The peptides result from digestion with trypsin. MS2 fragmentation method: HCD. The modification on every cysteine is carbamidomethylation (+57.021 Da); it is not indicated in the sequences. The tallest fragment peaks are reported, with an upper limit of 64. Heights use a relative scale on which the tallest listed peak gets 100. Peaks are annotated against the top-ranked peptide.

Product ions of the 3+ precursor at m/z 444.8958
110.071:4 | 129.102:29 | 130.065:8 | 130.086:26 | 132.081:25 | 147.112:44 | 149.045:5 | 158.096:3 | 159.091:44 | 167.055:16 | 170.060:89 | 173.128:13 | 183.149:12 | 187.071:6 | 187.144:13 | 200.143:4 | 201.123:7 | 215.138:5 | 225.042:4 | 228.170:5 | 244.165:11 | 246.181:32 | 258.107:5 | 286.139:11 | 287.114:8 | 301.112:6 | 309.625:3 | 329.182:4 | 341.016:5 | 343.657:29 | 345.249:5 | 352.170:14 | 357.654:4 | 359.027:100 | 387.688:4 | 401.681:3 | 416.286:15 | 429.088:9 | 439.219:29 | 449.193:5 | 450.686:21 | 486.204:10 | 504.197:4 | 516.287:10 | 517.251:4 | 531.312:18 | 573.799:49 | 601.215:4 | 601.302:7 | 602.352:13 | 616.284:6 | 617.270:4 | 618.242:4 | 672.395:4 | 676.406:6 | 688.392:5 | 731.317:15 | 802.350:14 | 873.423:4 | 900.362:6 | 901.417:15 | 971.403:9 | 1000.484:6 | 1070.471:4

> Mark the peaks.
- 129.102: y1-18
- 130.086: y1-17
- 147.112: y1
- 159.091: imm. W
- 173.128: y3^2
- 187.071: internal AD
- 228.170: y2-18
- 246.181: y2
- 258.107: internal ADA
- 286.139: internal DAV
- 301.112: b4-17^2
- 309.625: b4^2
- 345.249: y3
- 357.654: b5-17^2
- 401.681: b6^2
- 416.286: y4
- 439.219: parent-17^3
- 450.686: b7-17^2
- 486.204: b8-17^2
- 516.287: y9^2
- 531.312: y5
- 573.799: y10^2
- 601.215: b4-17
- 602.352: y6
- 618.242: b4
- 900.362: b7-17
- 971.403: b8-17
- 1070.471: b9-17

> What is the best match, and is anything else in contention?
WDRCLADAVVK (near certain)

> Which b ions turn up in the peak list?
b4 and b6.

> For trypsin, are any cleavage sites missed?
1, C-terminal to R3.

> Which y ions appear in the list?
y1, y2, y3, y4, y5, y6, y9 and y10.